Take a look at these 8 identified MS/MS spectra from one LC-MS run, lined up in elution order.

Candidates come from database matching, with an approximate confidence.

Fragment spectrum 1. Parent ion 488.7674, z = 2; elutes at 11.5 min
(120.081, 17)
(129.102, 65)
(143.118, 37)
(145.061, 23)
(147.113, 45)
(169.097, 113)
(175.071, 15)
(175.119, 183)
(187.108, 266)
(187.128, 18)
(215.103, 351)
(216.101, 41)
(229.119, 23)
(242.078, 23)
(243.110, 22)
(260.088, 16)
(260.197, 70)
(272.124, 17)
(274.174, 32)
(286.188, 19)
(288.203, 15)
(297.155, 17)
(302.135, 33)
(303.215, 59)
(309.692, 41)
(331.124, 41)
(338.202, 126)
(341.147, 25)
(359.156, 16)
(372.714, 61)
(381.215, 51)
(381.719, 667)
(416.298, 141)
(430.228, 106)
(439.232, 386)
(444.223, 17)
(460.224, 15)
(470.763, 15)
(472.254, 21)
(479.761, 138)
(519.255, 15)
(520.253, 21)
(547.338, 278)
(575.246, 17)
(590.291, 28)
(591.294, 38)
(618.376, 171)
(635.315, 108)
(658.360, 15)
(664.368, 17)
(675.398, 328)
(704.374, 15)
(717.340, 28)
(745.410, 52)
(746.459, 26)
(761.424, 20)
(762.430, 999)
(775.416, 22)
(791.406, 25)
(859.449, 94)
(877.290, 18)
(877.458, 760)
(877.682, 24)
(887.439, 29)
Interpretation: VDSGAMLKR
Confidence in the match: high
Runners-up: none
PTMs: none
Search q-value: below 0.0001
Fragment matches:
* 145.061 = int(SG)
* 175.119 = y1
* 187.108 = a2
* 215.103 = b2
* 242.078 = int(DSG-H2O)
* 260.088 = int(DSG)
* 274.174 = y4++
* 286.188 = y2-NH3
* 302.135 = b3
* 303.215 = y2
* 309.692 = y5++
* 331.124 = int(DSGA)
* 338.202 = y6++
* 341.147 = b4-H2O
* 359.156 = b4
* 372.714 = y7-H2O++
* 381.719 = y7++
* 416.298 = y3
* 430.228 = y8-H2O++
* 439.232 = y8++
* 479.761 = precursor-H2O++
* 547.338 = y4
* 618.376 = y5
* 675.398 = y6
* 745.410 = y7-NH3
* 762.430 = y7
* 859.449 = y8-H2O
* 877.458 = y8
Likely co-fragmented peptide: ANGVYEAPR, charge 2, m/z 488.75; its peaks: b3 243.110, y4 472.254, y5 635.315, y7 791.406

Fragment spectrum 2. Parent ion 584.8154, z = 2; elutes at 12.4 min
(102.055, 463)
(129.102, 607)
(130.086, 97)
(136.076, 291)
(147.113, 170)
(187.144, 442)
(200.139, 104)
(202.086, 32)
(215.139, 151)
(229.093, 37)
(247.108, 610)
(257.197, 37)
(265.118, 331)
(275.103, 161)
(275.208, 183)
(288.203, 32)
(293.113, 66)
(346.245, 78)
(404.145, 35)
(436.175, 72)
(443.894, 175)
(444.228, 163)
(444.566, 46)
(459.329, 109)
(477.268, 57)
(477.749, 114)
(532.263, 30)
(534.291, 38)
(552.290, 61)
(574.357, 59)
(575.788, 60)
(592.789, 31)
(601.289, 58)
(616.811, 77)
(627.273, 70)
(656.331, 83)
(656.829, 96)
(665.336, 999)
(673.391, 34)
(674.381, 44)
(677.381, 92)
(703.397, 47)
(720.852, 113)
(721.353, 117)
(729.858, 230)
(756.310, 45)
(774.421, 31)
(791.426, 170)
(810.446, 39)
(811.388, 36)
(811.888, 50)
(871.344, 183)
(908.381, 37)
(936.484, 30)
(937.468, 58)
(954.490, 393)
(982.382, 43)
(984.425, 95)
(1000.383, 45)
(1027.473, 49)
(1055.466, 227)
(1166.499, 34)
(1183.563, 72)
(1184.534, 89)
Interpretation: TLYNTVSDKK
Confidence in the match: high
Runners-up: none
PTMs: none
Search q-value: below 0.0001
Fragment matches:
* 129.102 = y1-H2O
* 130.086 = y1-NH3
* 136.076 = imm Y
* 147.113 = y1
* 187.144 = a2
* 215.139 = b2
* 257.197 = y2-H2O
* 275.208 = y2
* 477.268 = y4
* 477.749 = y8++
* 534.291 = y9++
* 677.381 = y6
* 791.426 = y7
* 936.484 = y8-H2O
* 937.468 = y8-NH3
* 954.490 = y8
Likely co-fragmented peptide: EYEPEREDEDLAKK, charge 3, m/z 584.27; its peaks: b2 293.113, y3 346.245, y4 459.329, y5 574.357, y6 703.397

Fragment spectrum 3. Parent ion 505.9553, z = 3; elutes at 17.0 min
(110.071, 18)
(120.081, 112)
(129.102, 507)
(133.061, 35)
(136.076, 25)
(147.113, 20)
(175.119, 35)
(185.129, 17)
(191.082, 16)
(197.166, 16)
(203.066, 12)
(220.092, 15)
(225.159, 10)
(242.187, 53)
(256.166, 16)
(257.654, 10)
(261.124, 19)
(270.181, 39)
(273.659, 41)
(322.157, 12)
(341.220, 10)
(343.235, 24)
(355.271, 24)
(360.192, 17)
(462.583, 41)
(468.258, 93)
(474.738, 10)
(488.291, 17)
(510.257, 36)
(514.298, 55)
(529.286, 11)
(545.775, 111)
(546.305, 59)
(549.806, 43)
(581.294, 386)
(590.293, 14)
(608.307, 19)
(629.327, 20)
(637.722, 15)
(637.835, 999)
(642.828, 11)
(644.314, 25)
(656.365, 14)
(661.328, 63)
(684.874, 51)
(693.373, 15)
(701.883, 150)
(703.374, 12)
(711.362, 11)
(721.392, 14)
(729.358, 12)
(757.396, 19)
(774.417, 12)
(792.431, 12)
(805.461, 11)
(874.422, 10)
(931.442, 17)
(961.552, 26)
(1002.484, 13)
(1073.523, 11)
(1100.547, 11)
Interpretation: IKLAAAC[+71.0371]LDSQRR
Confidence in the match: fairly high
Runners-up: none
Fragment matches:
* 175.119 = y1
* 185.129 = int(LA)
* 203.066 = int(DS)
* 225.159 = b2-NH3
* 242.187 = b2
* 256.166 = int(LAA)
* 273.659 = y4++
* 355.271 = b3
* 468.258 = y12+++
* 474.738 = y7++
* 510.257 = y8++
* 529.286 = b10++
* 545.775 = y9++
* 581.294 = y10++
* 629.327 = y11-NH3++
* 637.835 = y11++
* 644.314 = y5-NH3
* 693.373 = y12-NH3++
* 701.883 = y12++
* 757.396 = y6-NH3
* 774.417 = y6
* 931.442 = y7-NH3
* 1002.484 = y8-NH3
* 1073.523 = y9-NH3

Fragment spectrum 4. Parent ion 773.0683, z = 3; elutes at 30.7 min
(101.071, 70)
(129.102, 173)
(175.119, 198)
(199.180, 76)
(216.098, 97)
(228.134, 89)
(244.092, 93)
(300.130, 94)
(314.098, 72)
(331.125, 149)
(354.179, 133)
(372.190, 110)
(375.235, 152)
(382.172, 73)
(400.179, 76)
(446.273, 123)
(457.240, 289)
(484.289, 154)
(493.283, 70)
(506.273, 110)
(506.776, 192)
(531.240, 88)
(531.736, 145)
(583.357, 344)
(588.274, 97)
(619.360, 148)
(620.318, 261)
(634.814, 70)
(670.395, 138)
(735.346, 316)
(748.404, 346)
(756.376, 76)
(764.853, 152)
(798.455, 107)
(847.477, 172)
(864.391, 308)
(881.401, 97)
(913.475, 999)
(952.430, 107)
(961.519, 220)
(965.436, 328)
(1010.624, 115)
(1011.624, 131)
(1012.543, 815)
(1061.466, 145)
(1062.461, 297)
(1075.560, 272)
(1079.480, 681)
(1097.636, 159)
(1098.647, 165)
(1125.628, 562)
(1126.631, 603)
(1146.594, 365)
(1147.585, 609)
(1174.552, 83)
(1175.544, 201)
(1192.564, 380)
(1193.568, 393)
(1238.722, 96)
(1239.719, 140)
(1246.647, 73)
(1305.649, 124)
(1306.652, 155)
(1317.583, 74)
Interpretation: RLVDVSQDVIINTEDC[+71.0371]GTLR
Confidence in the match: fairly high
Runners-up: none
Fragment matches:
* 101.071 = imm Q
* 175.119 = y1
* 216.098 = int(SQ)
* 228.134 = int(IN)
* 244.092 = int(QD)
* 331.125 = int(SQD)
* 446.273 = y4
* 457.240 = b8++
* 484.289 = b4
* 506.776 = b9++
* 531.240 = y9-H2O++
* 531.736 = y9-NH3++
* 583.357 = b5
* 588.274 = y10-NH3++
* 620.318 = y5
* 670.395 = b6
* 735.346 = y6
* 798.455 = b7
* 864.391 = y7
* 913.475 = b8
* 965.436 = y8
* 1012.543 = b9
* 1061.466 = y9-H2O
* 1062.461 = y9-NH3
* 1079.480 = y9
* 1097.636 = a10
* 1098.647 = a10 M+1
* 1125.628 = b10
* 1126.631 = b10 M+1
* 1174.552 = y10-H2O
* 1175.544 = y10-NH3
* 1192.564 = y10
* 1193.568 = y10 M+1
* 1238.722 = b11
* 1239.719 = b11 M+1
* 1305.649 = y11
* 1306.652 = y11 M+1

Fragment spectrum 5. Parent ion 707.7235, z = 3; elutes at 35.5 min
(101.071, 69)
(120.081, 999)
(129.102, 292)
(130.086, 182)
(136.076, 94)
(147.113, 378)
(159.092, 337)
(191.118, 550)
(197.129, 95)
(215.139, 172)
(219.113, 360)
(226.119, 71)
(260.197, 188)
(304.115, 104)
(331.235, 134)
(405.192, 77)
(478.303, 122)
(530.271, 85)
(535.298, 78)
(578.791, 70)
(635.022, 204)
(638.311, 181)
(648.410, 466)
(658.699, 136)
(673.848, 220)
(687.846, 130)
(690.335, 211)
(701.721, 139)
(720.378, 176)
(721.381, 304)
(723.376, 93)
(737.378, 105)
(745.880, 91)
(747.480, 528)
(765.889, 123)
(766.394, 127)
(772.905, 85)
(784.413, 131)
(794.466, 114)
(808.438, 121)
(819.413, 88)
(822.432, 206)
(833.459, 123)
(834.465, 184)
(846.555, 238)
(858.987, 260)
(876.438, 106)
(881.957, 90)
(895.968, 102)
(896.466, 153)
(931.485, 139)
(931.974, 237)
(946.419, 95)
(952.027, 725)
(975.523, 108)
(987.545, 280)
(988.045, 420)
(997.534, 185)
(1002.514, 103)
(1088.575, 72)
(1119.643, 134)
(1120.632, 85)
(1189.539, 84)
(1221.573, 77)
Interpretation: FAWERPSKGSEVVGLFALK
Confidence in the match: high
Runners-up: none
PTMs: none
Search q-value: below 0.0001
Fragment matches:
* 120.081 = imm F
* 129.102 = y1-H2O
* 130.086 = y1-NH3
* 147.113 = y1
* 159.092 = imm W
* 191.118 = a2
* 219.113 = b2
* 260.197 = y2
* 331.235 = y3
* 405.192 = b3
* 478.303 = y4
* 530.271 = b9++
* 635.022 = y17+++
* 638.311 = b11++
* 648.410 = y6
* 658.699 = y18+++
* 687.846 = b12++
* 690.335 = b5
* 701.721 = precursor-H2O+++
* 737.378 = b13++
* 747.480 = y7
* 765.889 = b14++
* 766.394 = b14++ M+1
* 794.466 = y15++
* 822.432 = b15++
* 858.987 = y16++
* 895.968 = b16++
* 896.466 = b16++ M+1
* 931.485 = b17++
* 952.027 = y17++
* 987.545 = y18++
* 988.045 = y18++ M+1
* 1002.514 = b8
* 1119.643 = y11

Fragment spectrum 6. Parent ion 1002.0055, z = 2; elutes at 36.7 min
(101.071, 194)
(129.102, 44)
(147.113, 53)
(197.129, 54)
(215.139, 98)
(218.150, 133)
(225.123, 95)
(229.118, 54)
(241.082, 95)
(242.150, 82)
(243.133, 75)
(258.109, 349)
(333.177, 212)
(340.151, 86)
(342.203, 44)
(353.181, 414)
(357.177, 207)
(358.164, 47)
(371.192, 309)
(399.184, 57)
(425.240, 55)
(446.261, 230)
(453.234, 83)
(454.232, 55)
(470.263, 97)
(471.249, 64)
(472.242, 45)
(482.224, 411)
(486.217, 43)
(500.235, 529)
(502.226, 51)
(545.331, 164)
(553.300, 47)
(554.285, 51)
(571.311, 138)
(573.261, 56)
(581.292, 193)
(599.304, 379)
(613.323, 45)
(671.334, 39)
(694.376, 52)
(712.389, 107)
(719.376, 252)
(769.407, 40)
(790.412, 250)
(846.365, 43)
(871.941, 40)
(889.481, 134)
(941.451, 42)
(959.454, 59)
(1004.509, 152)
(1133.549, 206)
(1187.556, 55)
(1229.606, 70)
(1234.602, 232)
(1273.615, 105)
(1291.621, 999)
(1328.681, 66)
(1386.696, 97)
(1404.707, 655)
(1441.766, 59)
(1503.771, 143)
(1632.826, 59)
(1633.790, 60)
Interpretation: ELQEVLGTEDVAC[+71.0371]VIDAK
Confidence in the match: fairly high
Runners-up: none
Fragment matches:
* 101.071 = imm Q
* 129.102 = y1-H2O
* 147.113 = y1
* 215.139 = a2
* 218.150 = y2
* 225.123 = b2-H2O
* 229.118 = int(EV)
* 242.150 = int(LQ)
* 243.133 = b2
* 258.109 = int(QE)
* 333.177 = y3
* 342.203 = int(EVL)
* 353.181 = b3-H2O
* 357.177 = int(QEV)
* 371.192 = b3
* 446.261 = y4
* 470.263 = int(LQEV)
* 472.242 = a4
* 482.224 = b4-H2O
* 500.235 = b4
* 545.331 = y5
* 571.311 = a5
* 581.292 = b5-H2O
* 599.304 = b5
* 694.376 = b6-H2O
* 712.389 = b6
* 719.376 = y6
* 769.407 = b7
* 790.412 = y7
* 871.941 = y16-H2O++
* 889.481 = y8
* 1004.509 = y9
* 1133.549 = y10
* 1234.602 = y11
* 1273.615 = y12-H2O
* 1291.621 = y12
* 1386.696 = y13-H2O
* 1404.707 = y13
* 1503.771 = y14
* 1632.826 = y15

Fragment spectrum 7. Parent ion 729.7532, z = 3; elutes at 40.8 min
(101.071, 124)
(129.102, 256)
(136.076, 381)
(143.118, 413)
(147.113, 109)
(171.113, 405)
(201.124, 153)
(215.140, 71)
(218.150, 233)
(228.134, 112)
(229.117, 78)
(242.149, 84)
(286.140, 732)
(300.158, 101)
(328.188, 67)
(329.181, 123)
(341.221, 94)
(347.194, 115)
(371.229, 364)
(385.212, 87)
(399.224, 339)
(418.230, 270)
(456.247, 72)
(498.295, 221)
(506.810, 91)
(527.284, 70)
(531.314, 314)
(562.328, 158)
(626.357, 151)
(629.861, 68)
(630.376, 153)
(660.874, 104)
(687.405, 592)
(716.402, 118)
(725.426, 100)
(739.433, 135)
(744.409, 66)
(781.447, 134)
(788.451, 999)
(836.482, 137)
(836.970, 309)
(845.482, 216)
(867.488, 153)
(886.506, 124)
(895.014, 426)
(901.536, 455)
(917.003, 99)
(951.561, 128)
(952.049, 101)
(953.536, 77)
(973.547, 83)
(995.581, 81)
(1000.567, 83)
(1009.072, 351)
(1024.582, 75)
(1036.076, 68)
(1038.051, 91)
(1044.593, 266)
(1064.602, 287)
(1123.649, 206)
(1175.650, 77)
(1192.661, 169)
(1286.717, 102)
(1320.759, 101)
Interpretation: VADIVQLQKQYLTGVLAEAK
Confidence in the match: high
Runners-up: none
PTMs: none
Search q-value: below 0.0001
Fragment matches:
* 101.071 = imm Q
* 129.102 = y1-H2O
* 136.076 = imm Y
* 143.118 = a2
* 147.113 = y1
* 171.113 = b2
* 201.124 = y2-NH3
* 215.140 = int(LT)
* 218.150 = y2
* 228.134 = int(VQ)
* 229.117 = int(DI)
* 242.149 = int(QL)
* 286.140 = b3
* 300.158 = int(ADI)
* 328.188 = int(DIV)
* 329.181 = y3-H2O
* 341.221 = int(IVQ)
* 347.194 = y3
* 371.229 = a4
* 399.224 = b4
* 418.230 = y4
* 456.247 = int(DIVQ)
* 498.295 = b5
* 531.314 = y5
* 562.328 = b10++
* 626.357 = b6
* 630.376 = y6
* 660.874 = y12++
* 687.405 = y7
* 716.402 = y13-NH3++
* 739.433 = b7
* 781.447 = y14++
* 788.451 = y8
* 836.482 = y15-H2O++
* 836.970 = y15-NH3++
* 845.482 = y15++
* 867.488 = b8
* 886.506 = y16-NH3++
* 895.014 = y16++
* 901.536 = y9
* 951.561 = y17++
* 995.581 = b9
* 1000.567 = y18-NH3++
* 1009.072 = y18++
* 1036.076 = y19-NH3++
* 1044.593 = y19++
* 1064.602 = y10
* 1123.649 = b10
* 1192.661 = y11
* 1286.717 = b11
* 1320.759 = y12

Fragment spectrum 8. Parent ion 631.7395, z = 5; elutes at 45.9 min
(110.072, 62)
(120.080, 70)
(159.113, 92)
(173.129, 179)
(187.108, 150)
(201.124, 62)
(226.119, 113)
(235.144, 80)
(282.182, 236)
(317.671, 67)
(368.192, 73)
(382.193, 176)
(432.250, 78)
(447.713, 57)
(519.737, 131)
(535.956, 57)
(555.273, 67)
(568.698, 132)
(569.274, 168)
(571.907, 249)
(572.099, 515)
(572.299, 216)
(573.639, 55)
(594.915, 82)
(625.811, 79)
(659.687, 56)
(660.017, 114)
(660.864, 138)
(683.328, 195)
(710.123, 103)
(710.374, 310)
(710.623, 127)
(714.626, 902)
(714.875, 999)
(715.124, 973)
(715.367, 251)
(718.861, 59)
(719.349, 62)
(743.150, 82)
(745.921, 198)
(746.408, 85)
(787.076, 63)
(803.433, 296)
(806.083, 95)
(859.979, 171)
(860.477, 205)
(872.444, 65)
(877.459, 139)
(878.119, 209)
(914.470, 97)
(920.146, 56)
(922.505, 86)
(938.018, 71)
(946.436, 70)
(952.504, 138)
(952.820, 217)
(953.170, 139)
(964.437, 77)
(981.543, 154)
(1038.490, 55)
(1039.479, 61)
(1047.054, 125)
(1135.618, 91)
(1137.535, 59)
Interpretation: VSIPQTIGHEMSGVIDVVGKNVTNFKAGEK
Confidence in the match: fairly high
Runners-up: none
PTMs: none
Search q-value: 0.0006
Fragment matches:
* 110.072 = imm H
* 120.080 = imm F
* 159.113 = a2
* 187.108 = b2
* 282.182 = b3-H2O
* 535.956 = y15+++
* 718.861 = b14++
* 745.921 = y14++
* 787.076 = y22+++
* 803.433 = y15++
* 806.083 = y23+++
* 859.979 = y16++
* 860.477 = y16++ M+1
* 877.459 = y25+++
* 920.146 = y26+++
* 938.018 = y18++
* 952.504 = y27+++
* 981.543 = y19++
* 1047.054 = y20++

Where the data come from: The study's record names Cellulophaga lytica and Pseudosulfitobacter pseudonitzschiae. The study examines how coculture on agar affects the proteomes of the marine bacteria Pseudosulfitobacter pseudonitzschiae SW and Cellulophaga lytica PlyA2, which interact through microbial hitchhiking. Monocultures of each strain and cocultures were grown on rich marine agar, with four biological replicate plates per condition, and analysed by label-free shotgun proteomics. Recorded for this sample: material: cells from agar colonies; medium: RMAR agar (1.2% agar). Cleavage enzyme: trypsin. The spectra come from Orbitrap Exploris 480, and fragmentation was by HCD.